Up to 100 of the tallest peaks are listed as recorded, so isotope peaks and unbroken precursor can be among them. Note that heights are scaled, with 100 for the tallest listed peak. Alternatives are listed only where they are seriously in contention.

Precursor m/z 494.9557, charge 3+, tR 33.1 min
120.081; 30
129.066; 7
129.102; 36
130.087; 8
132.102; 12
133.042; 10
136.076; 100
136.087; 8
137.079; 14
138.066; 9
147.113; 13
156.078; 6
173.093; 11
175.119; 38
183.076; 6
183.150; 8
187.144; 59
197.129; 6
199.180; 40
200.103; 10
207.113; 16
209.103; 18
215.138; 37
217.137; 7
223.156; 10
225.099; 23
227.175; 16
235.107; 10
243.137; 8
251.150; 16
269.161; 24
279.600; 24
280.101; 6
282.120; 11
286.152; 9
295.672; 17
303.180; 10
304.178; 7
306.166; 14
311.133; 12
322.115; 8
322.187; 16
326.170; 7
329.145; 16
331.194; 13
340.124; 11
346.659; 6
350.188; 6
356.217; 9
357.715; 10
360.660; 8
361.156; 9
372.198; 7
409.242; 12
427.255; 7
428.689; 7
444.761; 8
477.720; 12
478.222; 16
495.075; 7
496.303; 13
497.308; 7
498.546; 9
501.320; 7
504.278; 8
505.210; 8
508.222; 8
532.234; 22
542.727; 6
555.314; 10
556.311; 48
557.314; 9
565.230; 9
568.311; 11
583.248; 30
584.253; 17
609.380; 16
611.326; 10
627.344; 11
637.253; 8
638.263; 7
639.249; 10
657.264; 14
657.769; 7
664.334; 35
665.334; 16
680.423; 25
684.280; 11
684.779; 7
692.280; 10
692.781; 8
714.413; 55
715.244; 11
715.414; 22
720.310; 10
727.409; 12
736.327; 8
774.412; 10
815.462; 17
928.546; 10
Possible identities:
  IIEAQITPIDNKK, 98%
Mods: none; Chemical formula: C66H115N17O21; Monoisotopic mass: 1481.8453 Da; Error: -0.0 ppm; Cleavages seen: 8 of 12; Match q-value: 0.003; Protein: Biotin carboxylase (lpg1829, Q5ZUG9); Location: 524-536; Observed mass: 1481.845 Da; Order not fixed by the main ion series: P8-I9, D10-K12
Ion assignments: 129.102 y1-18, 130.087 y1-17, 147.113 y1, 199.180 a2, 227.175 b2, 356.217 b3, 409.242 b4-18, 427.255 b4, 504.278 y4, 555.314 b5, 714.413 y6, 715.414 y6 iso1, 815.462 y7, 928.546 y8

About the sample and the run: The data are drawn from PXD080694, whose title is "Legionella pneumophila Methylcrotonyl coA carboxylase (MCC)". Organisms in this study: Legionella pneumophila subsp. pneumophila and Legionella pneumophila subsp. pneumophila str. Philadelphia 1. Conditions of this sample: strain: Philadelphia 1 (ATCC 33152); extract: StrepXT affinity purification, SDS-PAGE gel band. Proteins were proteolysed with trypsin. Data were collected on Orbitrap Exploris 240.